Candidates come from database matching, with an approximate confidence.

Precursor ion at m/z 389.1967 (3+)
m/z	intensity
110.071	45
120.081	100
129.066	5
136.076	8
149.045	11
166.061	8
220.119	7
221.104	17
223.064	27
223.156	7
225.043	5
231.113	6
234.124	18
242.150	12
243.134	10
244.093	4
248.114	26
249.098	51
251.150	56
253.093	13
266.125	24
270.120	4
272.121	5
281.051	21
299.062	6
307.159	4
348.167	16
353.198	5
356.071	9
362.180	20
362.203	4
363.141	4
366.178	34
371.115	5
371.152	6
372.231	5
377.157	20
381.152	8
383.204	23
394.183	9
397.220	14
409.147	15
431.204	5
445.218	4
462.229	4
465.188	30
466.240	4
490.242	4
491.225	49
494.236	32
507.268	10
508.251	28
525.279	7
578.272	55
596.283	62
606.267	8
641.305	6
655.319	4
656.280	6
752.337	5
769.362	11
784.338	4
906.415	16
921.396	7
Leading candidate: LHDQFQHQL
P(correct): 0.99
Theoretical neutral mass: 1164.5676 Da
Precursor mass error: +0.6 ppm
Explained intensity: 41%
Bonds covered: 6 of 8
Source protein: Vacuolar protein sorting-associated protein 11 homolog (VPS11, Q9H270)
Observed mass: 1164.568 Da
Order not fixed by the main ion series: L1-H2, Q8-L9
Ion assignments: 110.071: imm H | 120.081: imm F | 223.156: a2 | 242.150: y2-H2O | 243.134: y2-NH3 | 251.150: b2 | 348.167: b3-H2O | 366.178: b3 | 381.152: internal HDQ | 394.183: internal QHQ | 397.220: y3 | 466.240: a4 | 494.236: b4 | 507.268: y4-H2O | 508.251: y4-NH3 | 525.279: y4 | 641.305: b5 | 655.319: y5-NH3 | 752.337: b6-NH3 | 769.362: b6 | 906.415: b7

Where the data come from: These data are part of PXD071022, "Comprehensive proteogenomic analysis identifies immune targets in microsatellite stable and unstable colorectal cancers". The material is from Homo sapiens. Recorded for this sample: material: primary tumor tissue (colon); clinical group: colorectal adenocarcinoma; extract: HLA class I peptides (W6/32 immunoprecipitation). Prep note: protease digestion skipped. Instrument of acquisition: Orbitrap Ascend.